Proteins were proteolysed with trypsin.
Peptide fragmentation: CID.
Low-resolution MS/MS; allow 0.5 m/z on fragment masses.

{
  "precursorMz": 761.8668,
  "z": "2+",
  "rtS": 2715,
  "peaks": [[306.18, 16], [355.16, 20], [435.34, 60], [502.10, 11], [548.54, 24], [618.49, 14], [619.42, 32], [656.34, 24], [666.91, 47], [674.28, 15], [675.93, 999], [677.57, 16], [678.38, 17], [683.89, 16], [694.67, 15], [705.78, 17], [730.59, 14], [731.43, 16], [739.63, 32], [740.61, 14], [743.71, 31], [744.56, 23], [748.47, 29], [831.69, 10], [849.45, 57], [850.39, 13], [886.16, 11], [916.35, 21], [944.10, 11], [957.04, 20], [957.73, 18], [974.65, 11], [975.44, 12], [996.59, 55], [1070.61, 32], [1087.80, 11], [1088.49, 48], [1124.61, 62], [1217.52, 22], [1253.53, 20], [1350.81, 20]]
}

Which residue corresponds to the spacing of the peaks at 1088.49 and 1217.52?
The difference is 129.03, which corresponds to glutamate (E), residue mass 129.04.

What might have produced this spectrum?
1. ATPEQFTEALEMR (confidence 99%)

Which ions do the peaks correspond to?
435.34 = y3 +EMR, 548.54 = y4 +L, 619.42 = y5 +A, 748.47 = y6 +E, 849.45 = y7 +T, 996.59 = y8 +F, 1124.61 = y9 +Q, 1253.53 = y10 +E, 675.93 = y11^2+ +P, 1088.49 = b10, 1217.52 = b11 +E, 666.91 = y11-18^2+, 656.34 = b6-18, 1070.61 = b10-18, 850.39 = y7 13C

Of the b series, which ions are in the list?
b10 and b11.

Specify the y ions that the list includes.
y3, y4, y5, y6, y7, y8, y9, y10 and y11.

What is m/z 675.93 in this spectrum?
That's y11^2+ at m/z 675.93, in other words the last 11 residues (PEQFTEALEMR), charge 2+.

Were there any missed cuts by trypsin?
No.